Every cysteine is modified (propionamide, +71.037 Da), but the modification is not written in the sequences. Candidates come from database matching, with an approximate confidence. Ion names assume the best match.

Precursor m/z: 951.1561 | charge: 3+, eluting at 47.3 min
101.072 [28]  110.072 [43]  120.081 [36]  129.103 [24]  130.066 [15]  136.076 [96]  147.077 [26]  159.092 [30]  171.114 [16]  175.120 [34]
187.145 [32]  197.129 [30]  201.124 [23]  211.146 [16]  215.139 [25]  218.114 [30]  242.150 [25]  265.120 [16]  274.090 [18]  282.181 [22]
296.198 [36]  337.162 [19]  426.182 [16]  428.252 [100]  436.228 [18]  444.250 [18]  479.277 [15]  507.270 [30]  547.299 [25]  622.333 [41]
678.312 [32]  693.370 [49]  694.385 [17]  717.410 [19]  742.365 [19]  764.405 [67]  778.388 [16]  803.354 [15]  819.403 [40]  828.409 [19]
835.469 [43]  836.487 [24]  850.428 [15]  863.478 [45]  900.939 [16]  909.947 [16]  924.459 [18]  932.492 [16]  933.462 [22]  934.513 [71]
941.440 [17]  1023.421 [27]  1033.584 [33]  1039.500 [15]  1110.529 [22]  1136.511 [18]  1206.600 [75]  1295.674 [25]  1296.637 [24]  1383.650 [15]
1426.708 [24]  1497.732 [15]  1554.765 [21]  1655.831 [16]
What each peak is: 147.077 y1 +Q | 218.114 y2 +A | 428.252 y4 +PL | 622.333 y6 +GH | 693.370 y7 +A | 764.405 y8 +A | 863.478 y9 +V | 934.513 y10 +A | 1033.584 y11 +V | 215.139 b2 +LT | 835.469 b7 | 1295.674 b11 | 1426.708 b12 +M | 742.365 b13++ +G | 1554.765 b14 +A | 828.409 b15++ +T | 909.947 b16++ +Y | 197.129 b2-H2O | 296.198 b3-H2O | 819.403 b15-H2O++ | 900.939 b16-H2O++ | 187.145 a2 | 171.114 int. VA | 201.124 int. TV | 211.146 int. PL | 242.150 int. AVA | 265.120 int. YT | 282.181 int. PLA | 337.162 int. AAGH | 101.072 immonium Q | 110.072 immonium H | 120.081 immonium F | 136.076 immonium Y
Proposed sequence: LTVYTTRPDTFMGATYVAVAAGHPLAQ
How sure: 0.99
Modified residues: none; Precursor mass error: +3.2 ppm; Explained intensity: 63%; Measured neutral mass: 2850.446 Da; Specificity: one end was not made by the enzyme

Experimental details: Cleavage enzyme: trypsin. The instrument was Q Exactive.